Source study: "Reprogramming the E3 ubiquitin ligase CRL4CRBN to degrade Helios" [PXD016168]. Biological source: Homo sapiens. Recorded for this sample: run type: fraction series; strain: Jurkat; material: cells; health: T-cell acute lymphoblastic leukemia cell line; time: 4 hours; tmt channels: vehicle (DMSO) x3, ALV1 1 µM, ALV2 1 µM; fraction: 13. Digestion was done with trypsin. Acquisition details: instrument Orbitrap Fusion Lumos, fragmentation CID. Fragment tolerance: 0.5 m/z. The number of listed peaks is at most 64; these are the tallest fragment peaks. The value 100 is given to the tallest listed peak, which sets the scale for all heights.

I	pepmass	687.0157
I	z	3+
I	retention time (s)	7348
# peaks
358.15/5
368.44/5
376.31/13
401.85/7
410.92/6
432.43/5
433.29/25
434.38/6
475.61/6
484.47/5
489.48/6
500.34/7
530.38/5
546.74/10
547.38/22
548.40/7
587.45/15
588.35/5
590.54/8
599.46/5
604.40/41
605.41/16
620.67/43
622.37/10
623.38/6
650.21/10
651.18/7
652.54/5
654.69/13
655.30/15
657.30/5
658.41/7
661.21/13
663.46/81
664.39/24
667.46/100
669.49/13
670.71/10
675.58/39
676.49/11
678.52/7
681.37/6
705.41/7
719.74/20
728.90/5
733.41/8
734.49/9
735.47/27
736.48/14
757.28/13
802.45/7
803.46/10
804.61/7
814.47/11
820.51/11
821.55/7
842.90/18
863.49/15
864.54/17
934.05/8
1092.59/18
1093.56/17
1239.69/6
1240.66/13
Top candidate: (+229.16)-NFMIQGGDFSEGNGK(+229.16)
ID confidence: confident
Modified residues: a TMT 6/10/11-plex tag on the N-terminus and a TMT 6/10/11-plex tag on K15; Formula: C84[13C]8H141N21[15N]2O28S; Explained intensity: 43%; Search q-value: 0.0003; Protein: NK-tumor recognition protein (NKTR, P30414); Position in protein: 70-84; Observed mass: 2058.025 Da; Order not fixed by the main ion series: N1-M3
Identified fragments: 620.67 [b9^2+]; 604.40 [y4]; 735.47 [b4]; 433.29 [y2]; 547.38 [y3]; 719.74 [y12^2+ or b11-H2O^2+]; 1092.59 [b8]; 605.41 [y4 M+1]; 863.49 [b5]; 587.45 [y4-NH3]; 736.48 [b4 M+1]; 757.28 [b12^2+]; 376.31 [y1]; 820.51 [y6]; 622.37 [b3]; 803.46 [y6-NH3]; 546.74 [b8^2+]; 733.41 [y5]; 821.55 [y6 M+1]; 802.45 [y6-H2O]; 548.40 [y3 M+1]; 804.61 [y6-NH3 M+1]; 489.48 [b7^2+]; 1239.69 [b9]; 434.38 [y2 M+1]; 410.92 [y6^2+]; 484.47 [y7^2+]; 530.38 [y3-NH3]; 588.35 [y4-NH3 M+1]